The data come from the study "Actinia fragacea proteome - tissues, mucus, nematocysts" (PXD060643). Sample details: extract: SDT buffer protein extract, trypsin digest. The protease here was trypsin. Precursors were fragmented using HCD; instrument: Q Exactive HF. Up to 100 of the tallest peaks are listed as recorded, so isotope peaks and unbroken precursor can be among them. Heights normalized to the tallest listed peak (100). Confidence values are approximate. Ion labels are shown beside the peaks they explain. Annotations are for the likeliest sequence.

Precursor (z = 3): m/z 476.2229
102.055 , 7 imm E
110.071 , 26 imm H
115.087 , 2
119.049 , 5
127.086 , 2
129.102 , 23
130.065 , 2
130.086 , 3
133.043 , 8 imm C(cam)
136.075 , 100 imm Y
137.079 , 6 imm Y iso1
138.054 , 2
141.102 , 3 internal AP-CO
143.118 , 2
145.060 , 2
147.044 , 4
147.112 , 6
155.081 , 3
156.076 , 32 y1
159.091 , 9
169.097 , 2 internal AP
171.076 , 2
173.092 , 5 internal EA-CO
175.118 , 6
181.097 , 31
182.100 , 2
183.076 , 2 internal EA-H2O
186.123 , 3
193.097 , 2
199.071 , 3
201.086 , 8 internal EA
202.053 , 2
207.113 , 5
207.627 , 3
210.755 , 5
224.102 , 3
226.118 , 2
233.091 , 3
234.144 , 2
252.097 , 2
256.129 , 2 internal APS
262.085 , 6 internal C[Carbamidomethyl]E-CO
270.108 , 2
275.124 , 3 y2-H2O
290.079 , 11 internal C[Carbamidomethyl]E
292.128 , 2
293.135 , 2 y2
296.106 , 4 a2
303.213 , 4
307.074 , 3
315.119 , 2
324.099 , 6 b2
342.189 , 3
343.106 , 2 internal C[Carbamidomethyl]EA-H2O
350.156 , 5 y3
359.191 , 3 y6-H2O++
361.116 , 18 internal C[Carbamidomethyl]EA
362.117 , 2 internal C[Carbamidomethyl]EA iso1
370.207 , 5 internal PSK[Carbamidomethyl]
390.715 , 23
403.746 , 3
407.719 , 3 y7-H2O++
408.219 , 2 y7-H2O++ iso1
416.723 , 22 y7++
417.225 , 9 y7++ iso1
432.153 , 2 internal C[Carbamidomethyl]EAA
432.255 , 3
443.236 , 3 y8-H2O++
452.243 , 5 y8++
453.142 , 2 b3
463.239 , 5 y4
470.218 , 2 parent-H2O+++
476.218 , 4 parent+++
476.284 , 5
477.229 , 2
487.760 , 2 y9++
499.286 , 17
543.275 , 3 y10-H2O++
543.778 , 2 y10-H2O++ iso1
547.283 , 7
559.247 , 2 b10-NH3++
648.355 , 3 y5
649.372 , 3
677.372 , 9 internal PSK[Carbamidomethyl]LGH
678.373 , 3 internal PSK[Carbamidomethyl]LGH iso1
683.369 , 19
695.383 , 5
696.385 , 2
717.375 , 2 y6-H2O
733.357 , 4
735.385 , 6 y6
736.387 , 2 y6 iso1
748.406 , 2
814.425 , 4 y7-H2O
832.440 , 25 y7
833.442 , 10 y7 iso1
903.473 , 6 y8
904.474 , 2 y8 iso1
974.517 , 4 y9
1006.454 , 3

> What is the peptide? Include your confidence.
YC[Carbamidomethyl]EAAPSK[Carbamidomethyl]LGHH 90%